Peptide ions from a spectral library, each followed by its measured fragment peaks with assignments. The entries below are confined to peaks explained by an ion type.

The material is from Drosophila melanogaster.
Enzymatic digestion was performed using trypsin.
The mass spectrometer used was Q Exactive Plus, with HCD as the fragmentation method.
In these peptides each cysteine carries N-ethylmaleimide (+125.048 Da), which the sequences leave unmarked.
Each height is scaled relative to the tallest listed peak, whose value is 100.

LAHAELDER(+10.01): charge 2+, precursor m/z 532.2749
86.097/31(imm L/I) 110.072/42(imm H) 157.134/9(a2) 181.109/4(internal-AH-CO) 185.128/17(b2) 209.104/17(internal-AH) 304.177/4(b3-H2O) 314.170/81(y2) 322.188/29(b3) 393.225/9(b4)
440.214/100(b8(2+)) 475.732/21(y8(2+)) 522.266/4(b5) 523.270/5(precursor-H2O(2+)) 542.281/6(y4) 671.324/17(y5) 742.361/36(y6) 750.378/13(b7) 879.421/8(b8)
Chance of being right: 99%